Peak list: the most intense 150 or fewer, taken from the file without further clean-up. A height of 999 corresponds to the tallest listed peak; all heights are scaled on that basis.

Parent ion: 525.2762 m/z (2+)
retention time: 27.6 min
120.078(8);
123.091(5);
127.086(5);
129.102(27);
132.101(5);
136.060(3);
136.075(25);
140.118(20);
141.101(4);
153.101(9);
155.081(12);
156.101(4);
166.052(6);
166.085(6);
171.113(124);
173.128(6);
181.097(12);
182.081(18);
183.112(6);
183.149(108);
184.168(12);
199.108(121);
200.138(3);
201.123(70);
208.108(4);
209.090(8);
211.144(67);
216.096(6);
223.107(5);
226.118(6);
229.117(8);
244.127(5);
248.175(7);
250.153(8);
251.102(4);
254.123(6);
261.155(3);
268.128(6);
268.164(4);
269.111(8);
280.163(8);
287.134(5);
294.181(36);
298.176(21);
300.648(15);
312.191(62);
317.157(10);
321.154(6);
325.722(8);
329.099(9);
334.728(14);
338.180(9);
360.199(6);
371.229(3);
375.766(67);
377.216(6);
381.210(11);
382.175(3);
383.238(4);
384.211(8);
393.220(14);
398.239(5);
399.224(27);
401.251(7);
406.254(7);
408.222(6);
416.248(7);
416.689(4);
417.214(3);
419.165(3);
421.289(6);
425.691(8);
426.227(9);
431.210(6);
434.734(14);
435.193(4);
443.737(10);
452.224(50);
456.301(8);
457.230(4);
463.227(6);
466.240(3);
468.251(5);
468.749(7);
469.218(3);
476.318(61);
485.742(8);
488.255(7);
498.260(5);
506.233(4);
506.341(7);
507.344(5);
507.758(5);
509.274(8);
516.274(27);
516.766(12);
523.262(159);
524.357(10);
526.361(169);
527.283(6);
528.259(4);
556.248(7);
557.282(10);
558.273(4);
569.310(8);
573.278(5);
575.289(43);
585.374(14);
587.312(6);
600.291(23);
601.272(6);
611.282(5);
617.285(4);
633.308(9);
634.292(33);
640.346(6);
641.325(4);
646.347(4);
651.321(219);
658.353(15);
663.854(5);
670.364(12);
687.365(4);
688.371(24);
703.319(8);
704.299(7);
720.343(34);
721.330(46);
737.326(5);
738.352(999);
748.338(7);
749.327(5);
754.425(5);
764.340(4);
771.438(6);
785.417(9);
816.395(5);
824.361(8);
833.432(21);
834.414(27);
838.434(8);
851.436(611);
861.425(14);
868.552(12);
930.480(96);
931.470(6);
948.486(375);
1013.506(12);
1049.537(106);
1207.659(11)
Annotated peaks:
182.081: y1+ +Y
338.180: y2+ +R
452.224: y3+ +N
523.262: y4+ +A
651.321: y5+ +Q
738.352: y6+ +S
851.436: y7+ +L
426.227: y7++
948.486: y8+ +P
199.108: b2+ +TP
312.191: b3+ +L
399.224: b4+ +S
527.283: b5+ +Q
434.734: b8++ +ANR
321.154: y2-NH3+
435.193: y3-NH3+
506.233: y4-NH3+
634.292: y5-NH3+
720.343: y6-H2O+
721.330: y6-NH3+
833.432: y7-H2O+
834.414: y7-NH3+
417.214: y7-H2O++
930.480: y8-H2O+
931.470: y8-NH3+
466.240: y8-NH3++
181.097: b2-H2O+
294.181: b3-H2O+
381.210: b4-H2O+
509.274: b5-H2O+
171.113: a2+
371.229: a4+
1049.537: prec+
173.128: internal-LS-CO
183.112: internal-LS-H2O
183.149: internal-PL-CO
201.123: internal-LS
211.144: internal-PL
216.096: internal-SQ
280.163: internal-PLS-H2O
287.134: internal-SQA
298.176: internal-PLS
136.075: imm. Y
Candidate: TPLSQANRY (confidence 99%)
Modifications: none
Calculated mass: 1048.5302 Da
Backbone bonds with an ion: 8 of 8
Protein: Eukaryotic translation initiation factor 4E transporter (EIF4ENIF1, Q9NRA8)
Residues: 769-777
Protein's organism: Homo sapiens
Measured neutral mass: 1048.538 Da
Order not shown by the fragments: none

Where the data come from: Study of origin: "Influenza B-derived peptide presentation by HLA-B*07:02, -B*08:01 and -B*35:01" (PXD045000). Sample species: Homo sapiens. The study identifies influenza B virus peptides presented by HLA-B*07:02, -B*08:01 and -B*35:01, using C1R B-lymphoblastoid cells transfected with each allele, infected with influenza B or left uninfected, and profiling HLA class I immunopeptidomes. This deposit holds the uninfected C1R.B*07:02 and C1R.B*35:01 samples, each split into 9 peptide fraction pools. Sample conditions: strain: C1R.B*35:01; material: B-lymphoblastoid cells; genotype: transfected with HLA-B*35:01; treatment: uninfected; extract: HLA class I peptides immunopurified with W6/32 antibody; fraction: pool 9. No protease step here; the peptides were measured undigested. The instrument in this experiment was Q Exactive.